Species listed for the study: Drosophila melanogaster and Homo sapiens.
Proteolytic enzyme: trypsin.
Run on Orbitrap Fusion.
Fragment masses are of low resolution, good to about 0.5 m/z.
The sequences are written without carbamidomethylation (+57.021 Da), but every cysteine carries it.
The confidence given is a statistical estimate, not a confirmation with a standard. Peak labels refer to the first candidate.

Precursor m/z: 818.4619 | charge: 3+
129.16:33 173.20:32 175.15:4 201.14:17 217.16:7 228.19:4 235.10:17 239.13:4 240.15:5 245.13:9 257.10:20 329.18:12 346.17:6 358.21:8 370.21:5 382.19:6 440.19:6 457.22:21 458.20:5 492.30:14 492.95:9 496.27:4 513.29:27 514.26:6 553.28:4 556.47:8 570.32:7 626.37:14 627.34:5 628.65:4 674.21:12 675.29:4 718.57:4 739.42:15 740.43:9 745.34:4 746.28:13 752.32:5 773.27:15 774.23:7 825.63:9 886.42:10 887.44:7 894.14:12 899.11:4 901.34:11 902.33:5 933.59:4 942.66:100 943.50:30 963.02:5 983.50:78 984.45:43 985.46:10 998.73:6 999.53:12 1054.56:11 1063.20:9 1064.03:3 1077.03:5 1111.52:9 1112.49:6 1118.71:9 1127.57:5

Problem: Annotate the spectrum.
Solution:
ion	m/z
a2	173.20
y1	175.15
b2	201.14
y4(2+)	257.10
b3	329.18
y6(2+)	370.21
b4-NH3	440.19
b4	457.22
b4 M+1	458.20
y8(2+)	492.30
y4-NH3	496.27
y4	513.29
y4 M+1	514.26
b5-NH3	553.28
y9(2+)	556.47
b5	570.32
y5	626.37
y5 M+1	627.34
y6	739.42
y6 M+1	740.43
y13(2+)	825.63
y7	886.42
y7 M+1	887.44
y14(2+)	894.14
y15(2+)	942.66
y8	983.50
y8 M+1	984.45
y16(2+)	999.53
y17-NH3(2+) or y17-H2O(2+)	1054.56
y17(2+)	1063.20

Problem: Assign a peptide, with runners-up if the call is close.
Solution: SLQQIPHFYEVKPFIIPQLR (prob. 99%)

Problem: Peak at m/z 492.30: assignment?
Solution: Assignment for m/z 492.30: y8(2+), i.e. the last 8 residues (PFIIPQLR), charge 2+.